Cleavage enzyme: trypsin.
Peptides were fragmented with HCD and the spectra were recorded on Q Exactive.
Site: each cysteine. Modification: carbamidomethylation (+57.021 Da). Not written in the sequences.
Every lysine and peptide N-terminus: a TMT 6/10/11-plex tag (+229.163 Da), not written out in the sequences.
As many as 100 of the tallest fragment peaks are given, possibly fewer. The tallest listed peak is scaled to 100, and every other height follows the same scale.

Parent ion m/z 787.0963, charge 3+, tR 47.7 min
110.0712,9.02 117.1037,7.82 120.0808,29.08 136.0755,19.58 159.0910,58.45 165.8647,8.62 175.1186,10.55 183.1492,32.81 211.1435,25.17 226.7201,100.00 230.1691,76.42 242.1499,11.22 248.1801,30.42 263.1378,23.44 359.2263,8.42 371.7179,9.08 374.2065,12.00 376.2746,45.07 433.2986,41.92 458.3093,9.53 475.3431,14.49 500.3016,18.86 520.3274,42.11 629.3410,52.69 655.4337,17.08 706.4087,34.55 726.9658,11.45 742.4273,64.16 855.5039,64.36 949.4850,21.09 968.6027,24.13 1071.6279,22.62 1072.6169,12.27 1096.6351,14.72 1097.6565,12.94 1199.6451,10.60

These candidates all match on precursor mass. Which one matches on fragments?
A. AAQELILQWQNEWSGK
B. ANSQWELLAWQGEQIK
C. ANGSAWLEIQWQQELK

Answer: A

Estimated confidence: 99%
Peak assignments: W immonium at 159.09, tag ion at 230.17, internal-LQ at 242.15, y1 at 376.27, y2 at 433.30, b3 at 500.30, y3 at 520.33, b4 at 629.34, y4 at 706.41, b5 at 742.43, b6 at 855.50, y6 at 949.49, b7 at 968.60, b8 at 1096.64, b8 iso1 at 1097.66